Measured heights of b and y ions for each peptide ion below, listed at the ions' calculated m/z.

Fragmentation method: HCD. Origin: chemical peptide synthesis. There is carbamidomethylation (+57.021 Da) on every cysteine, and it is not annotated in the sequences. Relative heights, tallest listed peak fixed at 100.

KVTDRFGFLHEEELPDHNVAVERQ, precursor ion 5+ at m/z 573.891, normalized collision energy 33
147.08 3 y1
228.17 2 b2
303.18 9 y2
401.22 5 b10+++
432.22 14 y3
444.25 8 b4
476.26 3 b8++
476.75 18 y8++
487.25 8 b12+++
530.26 15 b13+++
531.29 36 y4
532.80 11 b9++
534.27 3 y9++
567.96 5 b14+++
582.79 27 y10++
601.33 14 b10++
602.33 100 y5
638.65 7 b16+++
638.98 7 y16+++
639.33 9 y11++
665.85 4 b11++
684.34 3 b17+++
701.39 35 y6
703.85 2 y12++
707.01 2 y18+++
722.35 6 b18+++
730.37 4 b12++
768.38 5 y13++
794.89 13 b13++
815.44 19 y7
832.90 4 y14++
851.43 8 b14++
901.43 1 y15++
952.50 2 y8
957.47 4 b16++
957.97 5 y16++
1064.59 2 b9
1164.58 3 y10

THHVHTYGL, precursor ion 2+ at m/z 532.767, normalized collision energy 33
132.10 8 y1
189.12 16 y2
238.12 2 b4++
239.11 100 b2
306.65 20 b5++
352.19 10 y3
357.18 30 b6++
376.17 29 b3
413.71 3 y7++
438.71 8 b7++
453.23 5 y4
467.22 13 b8++
475.24 28 b4
482.24 11 y8++
590.29 30 y5
612.30 16 b5
689.36 9 y6
713.35 13 b6
826.42 38 y7
876.41 1 b7
933.43 3 b8

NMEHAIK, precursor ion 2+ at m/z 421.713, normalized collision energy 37
147.11 100 y1
234.65 8 y4++
246.09 17 b2
260.20 30 y2
331.23 61 y3
364.69 8 y6++
375.13 6 b3
468.29 49 y4
512.19 19 b4
583.23 16 b5
597.34 43 y5
728.38 13 y6

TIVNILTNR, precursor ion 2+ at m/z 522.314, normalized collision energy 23
175.12 2 y1
215.14 58 b2
289.16 3 y2
314.21 14 b3
390.21 19 y3
415.25 21 y7++
428.25 14 b4
471.79 2 y8++
503.29 46 y4
541.33 12 b5
616.38 17 y5
654.42 3 b6
730.42 53 y6
829.49 100 y7

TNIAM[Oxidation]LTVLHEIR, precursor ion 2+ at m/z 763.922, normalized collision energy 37
175.12 16 y1
216.10 100 b2
288.20 24 y2
329.18 23 b3
400.22 8 b4
417.25 8 y3
554.30 18 y4
667.39 27 y5
766.46 18 y6
867.50 40 y7
980.59 29 y8
1127.62 5 y9
1198.66 6 y10

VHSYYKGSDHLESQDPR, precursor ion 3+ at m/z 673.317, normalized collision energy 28
175.12 2 y1
237.13 21 b2
272.17 100 y2
324.17 4 b3
491.24 1 y8++
587.77 2 b10++
602.29 1 y5
644.31 3 b11++
650.29 2 b5
708.83 5 b12++
731.33 4 y6
752.35 1 b13++
766.36 1 y13++
778.39 1 b6
844.42 2 y7
847.89 2 y14++
873.89 59 b15++
891.41 14 y15++

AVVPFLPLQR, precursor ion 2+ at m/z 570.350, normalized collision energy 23
171.11 14 b2
270.18 15 b3
435.76 100 y7++
485.30 26 y8++
513.31 9 y4
626.40 3 y5
627.39 3 b6
773.47 3 y6
870.52 51 y7
969.59 2 y8

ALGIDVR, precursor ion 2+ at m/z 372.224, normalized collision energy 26
175.12 7 y1
185.13 16 b2
242.15 4 b3
274.19 48 y2
336.71 2 y6++
389.21 9 y3
502.30 5 y4
559.32 100 y5
672.40 4 y6

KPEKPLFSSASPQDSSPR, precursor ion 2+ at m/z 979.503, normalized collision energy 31
175.12 3 y1
226.15 14 b2
272.17 5 y2
355.20 43 b3
359.20 3 y3
446.24 45 y4
483.29 45 b4
738.36 7 y14++
786.37 15 y7
802.41 20 y15++
840.50 7 b7
866.93 8 y16++
873.41 14 y8
915.46 24 y17++
944.44 6 y9
1031.48 13 y10
1085.60 5 b10
1118.51 23 y11
1172.63 7 b11
1265.58 16 y12
1378.66 7 y13
1475.71 100 y14
1512.77 8 b14
1603.81 4 y15
1732.85 4 y16

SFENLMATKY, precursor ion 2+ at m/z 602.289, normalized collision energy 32
182.08 35 y1
235.11 96 b2
310.18 82 y2
364.15 22 b3
411.22 54 y3
478.19 18 b4
482.26 72 y4
591.28 27 b5
613.30 80 y5
722.32 4 b6
726.39 30 y6
840.43 58 y7
969.47 100 y8

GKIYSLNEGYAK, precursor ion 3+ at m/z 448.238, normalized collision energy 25
147.11 30 y1
186.12 19 b2
191.11 1 y3++
218.15 27 y2
275.16 2 b5++
284.14 3 y5++
299.21 12 b3
341.16 9 y6++
381.21 16 y3
388.72 2 b7++
397.71 3 y7++
438.23 82 y4
441.22 2 y8++
453.24 5 b8++
462.27 25 b4
522.75 2 y9++
549.30 56 b5
567.28 62 y5
662.39 24 b6
681.32 100 y6
776.43 9 b7
794.40 6 y7
881.44 6 y8